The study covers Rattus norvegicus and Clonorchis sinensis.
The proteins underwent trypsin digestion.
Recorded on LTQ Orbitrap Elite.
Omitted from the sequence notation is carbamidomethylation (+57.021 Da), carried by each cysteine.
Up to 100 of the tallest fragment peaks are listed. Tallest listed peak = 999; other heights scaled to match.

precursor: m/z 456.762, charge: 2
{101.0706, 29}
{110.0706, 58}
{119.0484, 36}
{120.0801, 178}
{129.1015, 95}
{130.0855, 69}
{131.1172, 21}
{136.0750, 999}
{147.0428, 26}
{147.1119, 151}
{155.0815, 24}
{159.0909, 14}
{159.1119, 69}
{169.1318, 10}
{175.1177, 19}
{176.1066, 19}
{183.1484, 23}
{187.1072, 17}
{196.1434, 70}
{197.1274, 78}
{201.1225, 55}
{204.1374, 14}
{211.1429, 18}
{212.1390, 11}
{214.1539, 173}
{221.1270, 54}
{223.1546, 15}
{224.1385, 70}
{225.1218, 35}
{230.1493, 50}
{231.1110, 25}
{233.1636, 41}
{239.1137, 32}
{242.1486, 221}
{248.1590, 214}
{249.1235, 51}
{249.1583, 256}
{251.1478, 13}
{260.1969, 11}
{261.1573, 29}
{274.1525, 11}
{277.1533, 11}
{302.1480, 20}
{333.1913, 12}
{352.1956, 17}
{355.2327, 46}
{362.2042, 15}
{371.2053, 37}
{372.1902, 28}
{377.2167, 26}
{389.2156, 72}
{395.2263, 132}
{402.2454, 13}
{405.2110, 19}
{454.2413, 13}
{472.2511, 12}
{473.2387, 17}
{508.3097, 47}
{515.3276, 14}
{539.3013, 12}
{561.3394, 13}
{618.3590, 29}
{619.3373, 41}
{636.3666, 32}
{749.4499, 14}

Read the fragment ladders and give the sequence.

Precursor m/z = 456.762, charge = 2+, neutral mass = 911.509 Da.

The y-ion series, read from the C-terminus, with a start of 19.018 (water plus a proton):
y1 147.1119: +128.0941 = K
y2 248.1590: +101.0471 = T
y3 395.2263: +147.0673 = F
y4 508.3097: +113.0834 = L/I
y5 636.3666: +128.0569 = Q
y6 749.4499: +113.0833 = L/I
The whole peptide (MH+) lies 163.07 above the last y ion, matching Y

Take a proton (1.007) as the start and read the b series from the N-terminus:
b2 277.1533: +276.1460 = possibly L/I + Y (order not shown)
b3 405.2110: +128.0577 = Q

The spectrum is assigned to YIQLFTK, calculated mass 911.512 Da. Caveat: nothing in these steps tells L from I.

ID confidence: 99%
Assignments:
mz,ion
101.0706,imm(Q)
120.0801,imm(F)
129.1015,y(1)-H2O
130.0855,y(1)-NH3
136.0750,imm(Y)
147.1119,y(1)
214.1539,IQ-CO internal
221.1270,FT-CO internal
230.1493,y(2)-H2O
231.1110,FT-H2O internal
233.1636,LF-CO internal
242.1486,IQ internal
248.1590,y(2)
249.1235,FT internal
249.1583,a(2)
261.1573,LF internal
277.1533,b(2)
355.2327,IQL internal
362.2042,LFT internal
377.2167,a(3)
389.2156,QLF internal
395.2263,y(3)
405.2110,b(3)
508.3097,y(4)
618.3590,y(5)-H2O
619.3373,y(5)-NH3
636.3666,y(5)
749.4499,y(6)